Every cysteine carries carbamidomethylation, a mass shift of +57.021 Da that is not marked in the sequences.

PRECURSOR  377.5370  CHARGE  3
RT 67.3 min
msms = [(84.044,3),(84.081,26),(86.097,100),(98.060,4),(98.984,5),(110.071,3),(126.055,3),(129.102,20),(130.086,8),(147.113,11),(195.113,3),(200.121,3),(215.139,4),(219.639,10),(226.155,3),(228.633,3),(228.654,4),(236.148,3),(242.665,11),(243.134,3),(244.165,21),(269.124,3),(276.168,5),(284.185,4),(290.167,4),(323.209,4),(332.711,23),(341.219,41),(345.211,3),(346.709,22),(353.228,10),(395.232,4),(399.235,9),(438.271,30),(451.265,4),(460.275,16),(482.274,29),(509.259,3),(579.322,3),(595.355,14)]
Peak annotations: y1 +K (147.113), y2 +P (244.165), y3 +P (341.219), y4 +P (438.271), y4++ (219.639), y8++ (509.259), b2 +LE (243.134), b3 +R (399.235), b3++ (200.121), y1-H2O (129.102), y1-NH3 (130.086), y2-H2O (226.155), y3-H2O (323.209), y8-H3PO4++ (460.275), b5-H3PO4 (595.355), b6-H3PO4++ (346.709), b7-H3PO4++ (395.232), a2 (215.139), int(PP) (195.113), imm E-H2O (84.044), imm K-NH3 (84.081), imm L/I (86.097)
Top hit: LERLT[+79.9663]PPPK
Match confidence: 99%
PTMs: phosphorylation on T5
Formula: C48H84N13O16P
Explained intensity: 74%
Bond coverage: 7 of 8
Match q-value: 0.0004
Protein match: Potassium channel domain-containing protein (twk-49, Q65XY3)
Residues: 313-321
Measured neutral mass: 1129.589 Da

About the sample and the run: The sample is from Caenorhabditis elegans. Recorded for this sample: material: whole animals, neuronal proteins labelled by TurboID; genotype: pkc-1(nj3) loss of function; pan-neuronal TurboID; time: young adult; extract: streptavidin-enriched proteins, phosphopeptides. The proteins had been digested by trypsin. Acquired on Q Exactive HF with HCD.